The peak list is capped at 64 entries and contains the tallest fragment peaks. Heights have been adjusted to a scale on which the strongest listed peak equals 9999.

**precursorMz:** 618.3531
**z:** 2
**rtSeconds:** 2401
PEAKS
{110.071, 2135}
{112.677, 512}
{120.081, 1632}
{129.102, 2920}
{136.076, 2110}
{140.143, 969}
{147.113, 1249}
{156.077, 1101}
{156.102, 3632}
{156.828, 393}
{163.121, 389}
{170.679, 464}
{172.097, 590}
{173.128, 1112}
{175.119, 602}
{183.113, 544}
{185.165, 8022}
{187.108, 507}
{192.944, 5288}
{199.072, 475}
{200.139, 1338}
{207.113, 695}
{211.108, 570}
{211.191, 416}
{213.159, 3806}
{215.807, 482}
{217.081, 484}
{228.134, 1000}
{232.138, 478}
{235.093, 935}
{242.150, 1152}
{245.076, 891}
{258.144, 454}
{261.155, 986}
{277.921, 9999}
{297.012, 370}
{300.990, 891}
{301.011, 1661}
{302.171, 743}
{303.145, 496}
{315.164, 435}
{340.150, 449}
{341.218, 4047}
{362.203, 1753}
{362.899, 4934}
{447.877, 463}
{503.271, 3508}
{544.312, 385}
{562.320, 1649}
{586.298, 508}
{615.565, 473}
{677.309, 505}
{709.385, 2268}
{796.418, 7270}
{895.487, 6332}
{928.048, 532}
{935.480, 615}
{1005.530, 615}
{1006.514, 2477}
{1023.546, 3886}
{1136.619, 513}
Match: VLQVSFK[Lactyl]TNK
Estimated probability: 90%
Formula: C56H94N14O17 | Calculated monoisotopic mass: 1234.6921 Da | Share of listed intensity explained: 55% | Neutral mass: 1234.692 Da | Order not fixed by the main ion series: none
Fragment assignments: 120.081 (imm(F)), 129.102 (y1-18), 147.113 (y1), 185.165 (a2), 187.108 (internal-VS), 200.139 (internal-QV-28), 213.159 (b2), 228.134 (internal-QV), 242.150 (internal-LQ), 261.155 (y2), 302.171 (internal-K[Lactyl]T), 315.164 (internal-QVS), 341.218 (b3), 362.203 (y3), 503.271 (y8-18^2+), 544.312 (y4-18), 562.320 (y4), 709.385 (y5), 796.418 (y6), 895.487 (y7), 1005.530 (y8-18), 1006.514 (y8-17), 1023.546 (y8), 1136.619 (y9)

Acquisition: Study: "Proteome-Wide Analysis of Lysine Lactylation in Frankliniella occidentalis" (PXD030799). Organism: Frankliniella sp. BIOUG14947-G11. Survey of lysine lactylation across the proteome of the western flower thrips, a vector of plant viruses. Whole thrips proteins were digested and lactylated peptides were enriched with an anti-lactyllysine antibody; there are no experimental groups. Whole thrips ground in liquid nitrogen, urea lysis, TCA precipitation, trypsin digestion, anti-L-lactyllysine antibody immunoaffinity enrichment; nanoLC reversed-phase C18, 60 min gradient, Orbitrap data-dependent MS/MS (HCD). Recorded for this sample: material: whole insect; extract: anti-lactyllysine immunoaffinity enrichment. Cleavage enzyme: trypsin. Spectra were recorded on Q Exactive HF using HCD fragmentation.